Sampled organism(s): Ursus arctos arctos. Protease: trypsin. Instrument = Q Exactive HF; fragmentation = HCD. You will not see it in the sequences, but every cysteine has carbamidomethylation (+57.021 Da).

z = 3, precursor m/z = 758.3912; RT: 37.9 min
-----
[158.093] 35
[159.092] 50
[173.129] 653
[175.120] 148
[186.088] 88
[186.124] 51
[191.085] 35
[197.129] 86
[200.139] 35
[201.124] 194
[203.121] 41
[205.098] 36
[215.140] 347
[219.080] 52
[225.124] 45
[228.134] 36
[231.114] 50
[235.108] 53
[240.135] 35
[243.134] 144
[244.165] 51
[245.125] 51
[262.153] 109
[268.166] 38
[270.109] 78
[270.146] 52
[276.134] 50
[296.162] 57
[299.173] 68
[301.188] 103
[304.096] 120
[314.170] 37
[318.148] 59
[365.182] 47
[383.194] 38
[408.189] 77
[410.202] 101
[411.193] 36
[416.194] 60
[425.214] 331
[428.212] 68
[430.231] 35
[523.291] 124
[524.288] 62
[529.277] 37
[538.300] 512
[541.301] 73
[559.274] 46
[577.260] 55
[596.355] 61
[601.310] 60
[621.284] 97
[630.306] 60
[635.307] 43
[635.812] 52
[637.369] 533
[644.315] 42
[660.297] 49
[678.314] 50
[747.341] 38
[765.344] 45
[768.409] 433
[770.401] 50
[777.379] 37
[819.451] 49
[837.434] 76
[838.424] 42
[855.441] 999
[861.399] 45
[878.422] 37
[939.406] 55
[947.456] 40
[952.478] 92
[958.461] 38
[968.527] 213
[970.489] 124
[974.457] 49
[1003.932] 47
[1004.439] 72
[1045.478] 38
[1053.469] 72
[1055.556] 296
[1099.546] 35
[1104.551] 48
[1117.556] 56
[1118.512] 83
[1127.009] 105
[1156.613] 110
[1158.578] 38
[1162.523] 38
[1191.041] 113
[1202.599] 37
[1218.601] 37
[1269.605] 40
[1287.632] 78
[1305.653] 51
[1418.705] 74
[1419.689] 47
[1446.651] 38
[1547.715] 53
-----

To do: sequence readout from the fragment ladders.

The neutral mass calculated from the precursor m/z 758.3912 and charge 3+ is 2272.152 Da.

Reading from the C-terminal end, the y series starts at water plus a proton (19.018):
y1 175.120: +156.102 = R
y2 262.153: +87.033 = S
y3 425.214: +163.061 = Y
y4 538.300: +113.086 = L/I
y5 637.369: +99.069 = V
y6 768.409: +131.040 = M
y8 968.527: +200.118 = possibly L/I + S, or T + V
y9 1055.556: +87.029 = S
y10 1156.613: +101.057 = T
How far from the last y ion to MH+? 1116.55 = a stretch that the mass alone does not identify

Here is the b series, read from the N-terminus and starting from a proton (1.007):
b2 243.134: +242.127 = possibly E + L/I, or K + N
b3 314.170: +71.036 = A
b4 428.212: +114.042 = N
b5 541.301: +113.089 = L/I
b? 970.489: +429.188 = a stretch that the mass alone does not identify
b? 1117.556: +147.067 = F
b? 1218.601: +101.045 = T
b? 1305.653: +87.052 = S

The steps fix [gap 242.127]ANL[gap 429.188]FTS[gap 200.118]MVLYSR, where a mass stands for residues that they leave open. Read L as L or I.

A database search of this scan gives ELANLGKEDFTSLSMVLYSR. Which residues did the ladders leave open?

- EL: calculated 242.127, observed 242.127
- GKED: calculated 429.186, observed 429.188
- LS: calculated 200.116, observed 200.118
Whole peptide: calculated 2272.141 Da, measured 2272.152.

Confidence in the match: firm
Ion assignments:
y1-NH3: 158.09
int(SL-CO): 173.13
y1: 175.12
int(AN): 186.09
int(GK): 186.12
int(SM-CO): 191.09
int(NL-CO): 200.14
int(SL): 201.12
a2: 215.14
int(SM): 219.08
b2-H2O: 225.12
int(NL): 228.13
b2: 243.13
y2-NH3: 245.13
y2: 262.15
b3-H2O: 296.16
int(LAN): 299.17
b3: 314.17
int(SMV): 318.15
y3-NH3: 408.19
b4-H2O: 410.20
b4-NH3: 411.19
y3: 425.21
b4: 428.21
b5-H2O: 523.29
y4: 538.30
b5: 541.30
b10 2+: 559.27
y5: 637.37
b12-H2O 2+: 644.32
y6: 768.41
b8-H2O: 837.43
y14 2+: 838.42
b9-H2O: 952.48
y8: 968.53
b9: 970.49
y9: 1055.56
b10-H2O: 1099.55
b10: 1117.56
y10: 1156.61
b11: 1218.60
b12-H2O: 1287.63
b12: 1305.65
b13: 1418.71